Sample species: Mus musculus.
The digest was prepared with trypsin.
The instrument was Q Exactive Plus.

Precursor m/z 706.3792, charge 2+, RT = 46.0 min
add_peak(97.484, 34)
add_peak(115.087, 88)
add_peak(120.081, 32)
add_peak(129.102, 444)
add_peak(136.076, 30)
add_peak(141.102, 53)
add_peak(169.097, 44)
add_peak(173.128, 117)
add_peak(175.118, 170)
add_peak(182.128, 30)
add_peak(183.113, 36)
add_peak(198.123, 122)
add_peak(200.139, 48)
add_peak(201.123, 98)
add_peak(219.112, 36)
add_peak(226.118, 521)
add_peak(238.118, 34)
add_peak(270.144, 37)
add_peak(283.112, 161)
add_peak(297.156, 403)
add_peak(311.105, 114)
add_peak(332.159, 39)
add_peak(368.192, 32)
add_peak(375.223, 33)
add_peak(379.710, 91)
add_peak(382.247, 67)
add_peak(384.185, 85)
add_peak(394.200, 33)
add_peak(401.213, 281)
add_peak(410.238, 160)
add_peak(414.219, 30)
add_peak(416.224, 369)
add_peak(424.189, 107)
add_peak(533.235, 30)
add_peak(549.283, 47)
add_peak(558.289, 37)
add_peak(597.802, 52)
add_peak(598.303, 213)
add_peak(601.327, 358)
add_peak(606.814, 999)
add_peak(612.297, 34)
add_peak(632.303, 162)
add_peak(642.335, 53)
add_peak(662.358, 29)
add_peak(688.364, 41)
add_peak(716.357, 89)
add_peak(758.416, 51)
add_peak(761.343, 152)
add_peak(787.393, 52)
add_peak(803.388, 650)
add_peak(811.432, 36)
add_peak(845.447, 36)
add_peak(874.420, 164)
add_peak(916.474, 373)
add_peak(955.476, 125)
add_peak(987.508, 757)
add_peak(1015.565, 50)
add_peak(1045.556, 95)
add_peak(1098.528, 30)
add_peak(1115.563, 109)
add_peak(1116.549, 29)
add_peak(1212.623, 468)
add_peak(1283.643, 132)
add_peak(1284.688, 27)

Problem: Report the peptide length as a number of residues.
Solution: Residue count: 13.

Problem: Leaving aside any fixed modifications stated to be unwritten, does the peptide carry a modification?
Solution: No, there is none to report.

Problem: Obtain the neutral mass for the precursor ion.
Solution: Multiplying (m/z − 1.00728) by 2 gives a neutral mass of 1410.744 Da.

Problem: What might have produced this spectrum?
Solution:
1. KAPQAISDTVPER [99%]

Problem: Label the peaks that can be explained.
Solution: 141.102 = int. AP-CO | 169.097 = int. AP | 173.128 = int. IS-CO | 175.118 = y1+ | 182.128 = b2-H2O+ | 183.113 = b2-NH3+ | 198.123 = int. PQ-CO | 200.139 = b2+ | 201.123 = int. IS | 226.118 = int. PQ | 297.156 = int. APQ | 368.192 = int. APQA | 384.185 = y3-NH3+ | 401.213 = y3+ | 410.238 = int. PQAI | 549.283 = y10-H2O++ | 558.289 = y10++ | 597.802 = y11-H2O++ | 598.303 = y11-NH3++ | 601.327 = y5+ | 606.814 = y11++ | 612.297 = int. PQAISD | 642.335 = y12++ | 716.357 = y6+ | 803.388 = y7+ | 811.432 = b8+ | 916.474 = y8+ | 987.508 = y9+ | 1098.528 = y10-NH3+ | 1115.563 = y10+ | 1212.623 = y11+ | 1283.643 = y12+

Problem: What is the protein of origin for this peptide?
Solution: RNA polymerase II elongation factor ELL2 (Ell2, Q3UKU1), residues 168 to 180.

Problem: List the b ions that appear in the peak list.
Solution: b2 and b8.